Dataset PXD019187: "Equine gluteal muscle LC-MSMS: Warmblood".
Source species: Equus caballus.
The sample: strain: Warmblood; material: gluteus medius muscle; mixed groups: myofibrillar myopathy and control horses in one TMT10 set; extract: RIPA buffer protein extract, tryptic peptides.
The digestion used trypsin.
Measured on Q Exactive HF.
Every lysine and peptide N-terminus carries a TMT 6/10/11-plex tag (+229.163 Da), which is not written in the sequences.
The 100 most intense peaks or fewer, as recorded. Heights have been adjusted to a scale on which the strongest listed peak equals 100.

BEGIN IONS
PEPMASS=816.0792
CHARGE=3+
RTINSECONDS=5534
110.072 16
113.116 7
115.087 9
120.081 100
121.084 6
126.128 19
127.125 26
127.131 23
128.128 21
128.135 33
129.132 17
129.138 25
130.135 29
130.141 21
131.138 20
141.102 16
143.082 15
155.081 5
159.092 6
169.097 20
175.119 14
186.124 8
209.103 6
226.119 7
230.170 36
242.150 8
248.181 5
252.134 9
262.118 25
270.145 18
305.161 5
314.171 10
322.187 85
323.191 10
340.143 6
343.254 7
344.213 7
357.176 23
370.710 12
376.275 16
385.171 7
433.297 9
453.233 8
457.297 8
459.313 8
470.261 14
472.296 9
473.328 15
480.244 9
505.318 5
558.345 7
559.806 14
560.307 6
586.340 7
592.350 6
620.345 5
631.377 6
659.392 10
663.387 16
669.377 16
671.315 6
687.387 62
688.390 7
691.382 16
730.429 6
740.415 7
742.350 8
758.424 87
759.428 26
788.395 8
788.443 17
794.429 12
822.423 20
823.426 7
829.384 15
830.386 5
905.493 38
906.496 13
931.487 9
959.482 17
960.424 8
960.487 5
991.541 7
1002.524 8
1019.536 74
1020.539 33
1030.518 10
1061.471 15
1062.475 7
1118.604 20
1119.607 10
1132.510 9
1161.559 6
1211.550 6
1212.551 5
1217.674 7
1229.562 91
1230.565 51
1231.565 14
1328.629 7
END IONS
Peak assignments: 175.12 -> y1 +R, 322.19 -> y2 +F, 671.32 -> y5 +SFD, 742.35 -> y6 +A, 829.38 -> y7 +S, 960.42 -> y8 +M, 1061.47 -> y9 +T, 1132.51 -> y10 +A, 1229.56 -> y11 +P, 1328.63 -> y12 +V, 343.25 -> b1 +L, 472.30 -> b2 +E, 586.34 -> b4 +GG, 687.39 -> b5 +T, 758.42 -> b6 +A, 905.49 -> b7 +F, 1019.54 -> b8 +N, 1118.60 -> b9 +V, 1217.67 -> b10 +V, 305.16 -> y2-NH3, 1211.55 -> y11-H2O, 669.38 -> b5-H2O, 740.42 -> b6-H2O, 558.35 -> a4, 659.39 -> a5, 730.43 -> a6, 991.54 -> a8, 141.10 -> int PA-CO, 169.10 -> int PA, 252.13 -> int PAT-H2O, 262.12 -> int FN, 270.15 -> int PAT, 120.08 -> imm F, 230.17 -> cleaved tag, 126.13 -> reporter, 127.13 -> reporter, 127.13 -> reporter, 128.13 -> reporter, 128.14 -> reporter, 129.13 -> reporter, 129.14 -> reporter, 130.14 -> reporter, 130.14 -> reporter, 131.14 -> reporter, 121.08 -> imm F 13C, 323.19 -> y2 13C, 688.39 -> b5 13C, 759.43 -> b6 13C, 830.39 -> y7 13C, 906.50 -> b7 13C, 1020.54 -> b8 13C, 1062.48 -> y9 13C, 1119.61 -> b9 13C, 1212.55 -> y11-H2O 13C, 1230.57 -> y11 13C, 1231.57 -> y11 13C2
Hits:
1) LEGGTAFNVVPATMSASFDFR | 0.99
Monoisotopic mass: 2445.2201 Da
Error: -1.8 ppm
Bonds covered: 17 of 20
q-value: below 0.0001
From protein: N-acyl-aliphatic-L-amino acid amidohydrolase (ACY1, F6R8T8)
Protein positions: 256-276
Protein's organism: Equus caballus
Observed mass: 2445.216 Da
Order not shown by the fragments: S17-D19